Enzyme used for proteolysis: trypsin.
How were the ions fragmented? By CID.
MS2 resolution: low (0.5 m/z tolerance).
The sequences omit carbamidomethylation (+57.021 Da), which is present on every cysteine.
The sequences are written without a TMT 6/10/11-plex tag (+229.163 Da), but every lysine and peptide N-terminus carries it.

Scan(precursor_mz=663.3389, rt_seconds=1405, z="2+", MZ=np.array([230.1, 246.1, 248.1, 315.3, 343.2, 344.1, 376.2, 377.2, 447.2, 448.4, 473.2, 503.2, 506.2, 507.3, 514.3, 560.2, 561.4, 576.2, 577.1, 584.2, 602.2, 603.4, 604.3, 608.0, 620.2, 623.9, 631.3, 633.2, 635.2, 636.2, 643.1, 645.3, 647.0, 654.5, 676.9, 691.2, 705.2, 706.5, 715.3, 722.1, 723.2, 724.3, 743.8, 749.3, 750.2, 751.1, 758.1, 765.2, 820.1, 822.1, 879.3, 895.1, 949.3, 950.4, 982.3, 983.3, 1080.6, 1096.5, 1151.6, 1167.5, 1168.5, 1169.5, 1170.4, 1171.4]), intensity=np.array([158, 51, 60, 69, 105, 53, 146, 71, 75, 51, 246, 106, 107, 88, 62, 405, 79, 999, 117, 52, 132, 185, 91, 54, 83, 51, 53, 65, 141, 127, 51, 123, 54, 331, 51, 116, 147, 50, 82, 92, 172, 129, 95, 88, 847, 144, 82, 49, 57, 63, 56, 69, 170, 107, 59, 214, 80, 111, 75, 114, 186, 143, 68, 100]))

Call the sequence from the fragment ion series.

With a charge of 2+, the precursor at m/z 663.3389 amounts to 1324.663 Da as a neutral molecule.

y series, C-terminal end first, starting from the mass of water plus a proton (19.018):
y2 246.1: +227.1 = possibly A + R, or L/I + N, or Q + V (order not shown)
y? 576.2: +330.1 = residues left unassigned
y? 691.2: +115.0 = D
y? 820.1: +128.9 = E
y? 983.3: +163.2 = Y
Step from the final y ion to the whole peptide (MH+): 342.4 = L/I with the terminal +229.16

b series | from N-terminus | start H+ (1.007):
b1 343.2: +342.2 = L/I with the terminal +229.16
b2 506.2: +163.0 = Y
b3 635.2: +129.0 = E
b4 750.2: +115.0 = D
b6 949.3: +199.1 = possibly A + Q (order not shown)
b8 1151.6: +202.3 = possibly A + M, or D + S, or T + T (order not shown)
Between the last b ion and the whole peptide (MH+ - H2O): 156.1 = R

b 949.3 plus y 246.1 differs from the neutral mass plus two protons by 131.3 = M
b 1151.6 plus y 246.1 differs from the neutral mass plus two protons by 71.0 = A

From these steps alone: LYED[gap 199.1]MAR. Leu and Ile weigh the same, so both are written L.

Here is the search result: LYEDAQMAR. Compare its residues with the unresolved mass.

199.1 Da is AQ, whose residues add up to 199.096.
The peptide's calculated mass is 1324.665 Da.

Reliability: near certain
Explained peaks: {"y2+": 246.1, "a1+": 315.3, "b1+": 343.2, "b2+": 506.2, "y5+": 576.2, "y5+ isotope": 577.1, "b3+": 635.2, "precursor-H2O++": 654.5, "y6+": 691.2, "b4+": 750.2, "b4+ isotope": 751.1, "y7+": 820.1, "b6+": 949.3, "b6+ isotope": 950.4, "y8+": 983.3, "b8+": 1151.6}